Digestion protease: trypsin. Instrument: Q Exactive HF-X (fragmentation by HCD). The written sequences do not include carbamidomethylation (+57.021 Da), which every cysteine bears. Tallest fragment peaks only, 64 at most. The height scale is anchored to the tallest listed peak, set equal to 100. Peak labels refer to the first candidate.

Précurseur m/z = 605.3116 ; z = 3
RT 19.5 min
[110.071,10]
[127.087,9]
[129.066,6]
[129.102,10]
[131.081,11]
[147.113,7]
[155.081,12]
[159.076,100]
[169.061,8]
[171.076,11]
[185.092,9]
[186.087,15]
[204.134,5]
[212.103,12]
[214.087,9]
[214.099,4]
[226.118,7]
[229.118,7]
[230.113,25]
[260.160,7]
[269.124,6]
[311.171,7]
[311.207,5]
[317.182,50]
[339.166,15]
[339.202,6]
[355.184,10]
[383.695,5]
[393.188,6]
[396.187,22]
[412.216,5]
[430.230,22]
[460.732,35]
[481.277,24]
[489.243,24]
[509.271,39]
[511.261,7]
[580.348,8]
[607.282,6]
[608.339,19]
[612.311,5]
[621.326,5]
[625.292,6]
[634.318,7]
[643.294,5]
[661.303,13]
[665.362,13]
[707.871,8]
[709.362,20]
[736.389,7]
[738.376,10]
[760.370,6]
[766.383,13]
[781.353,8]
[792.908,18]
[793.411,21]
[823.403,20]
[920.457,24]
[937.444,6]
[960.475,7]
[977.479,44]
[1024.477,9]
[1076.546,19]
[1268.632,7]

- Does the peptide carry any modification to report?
  Affirmative: oxidation on P4 and oxidation on P19.

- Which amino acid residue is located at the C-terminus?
  K (lysine).

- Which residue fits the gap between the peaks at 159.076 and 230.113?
  The residue matching the gap of 71.037 is alanine (A), residue mass 71.037.

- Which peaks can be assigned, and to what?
  H immonium (110.071), internal-GP-CO (127.087), internal-GA (129.066), y_1-H2O (129.102), a_2 (131.081), y_1 (147.113), internal-GP (155.081), b_2 (159.076), internal-P[+15.9949]G (171.076), internal-AP[+15.9949] (185.092), y_2 (204.134), b_3-H2O (212.103), internal-GPA (226.118), b_3 (230.113), internal-GPGG (269.124), internal-VGPG (311.171), y_3 (317.182), internal-AP[+15.9949]GP (339.166), internal-PAGI (339.202), y_7²⁺ (355.184), y_8²⁺ (383.695), internal-PTGH (393.188), internal-P[+15.9949]GPAG (396.187), y_10²⁺ (460.732), y_11²⁺ (489.243), internal-P[+15.9949]GPAGI (509.271), y_5 (511.261), b_8-H2O (607.282), y_6 (612.311), b_8 (625.292), y_16²⁺ (707.871), y_7 (709.362), y_17²⁺ (736.389), b_9 (738.376), y_8 (766.383), y_18²⁺ (792.908), y_18²⁺+i (793.411), y_9 (823.403), y_10 (920.457), y_11 (977.479), y_12 (1076.546)

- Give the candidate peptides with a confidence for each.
  1) TGAP[+15.9949]GPAGIVGPGGPTGHP[+15.9949]GK - 90%

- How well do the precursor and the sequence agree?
  theoretical_mz=605.3112; error=+0.6 ppm.

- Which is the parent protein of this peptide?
  Fibrillar collagen NC1 domain-containing protein (XELAEV_18032976mg, A0A974HDI8), residues 803 to 823 (other genes whose proteins hold it: 1).